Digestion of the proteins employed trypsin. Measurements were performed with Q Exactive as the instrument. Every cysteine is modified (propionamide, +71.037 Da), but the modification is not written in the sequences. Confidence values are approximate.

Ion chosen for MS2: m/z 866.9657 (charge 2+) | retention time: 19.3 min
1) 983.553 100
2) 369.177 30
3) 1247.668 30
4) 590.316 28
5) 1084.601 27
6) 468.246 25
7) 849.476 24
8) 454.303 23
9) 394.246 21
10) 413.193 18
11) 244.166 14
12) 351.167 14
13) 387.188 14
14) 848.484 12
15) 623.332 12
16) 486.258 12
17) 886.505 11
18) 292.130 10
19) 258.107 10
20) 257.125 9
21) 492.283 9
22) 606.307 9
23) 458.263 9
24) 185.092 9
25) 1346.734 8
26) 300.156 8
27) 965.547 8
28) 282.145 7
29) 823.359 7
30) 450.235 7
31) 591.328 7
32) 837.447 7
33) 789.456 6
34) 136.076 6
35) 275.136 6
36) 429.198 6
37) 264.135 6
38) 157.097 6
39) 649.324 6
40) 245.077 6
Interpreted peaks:
mz,ion
590.32,y6
789.46,y8
886.51,y9
983.55,y10
492.28,y10++
1084.60,y11
1247.67,y12
1346.73,y13
185.09,b2
387.19,b4
486.26,b5
649.32,b6
965.55,y10-H2O
369.18,b4-H2O
468.25,b5-H2O
157.10,a2
458.26,a5
282.15,int(PTT-H2O)
300.16,int(PTT)
394.25,int(PPAK)
136.08,Y immonium
Leading candidate: SPTTVYTPPAKPSSTAK
ID confidence: 0.99
Next best: -
Modifications: none | Error: +7.2 ppm | Bonds covered: 8 of 16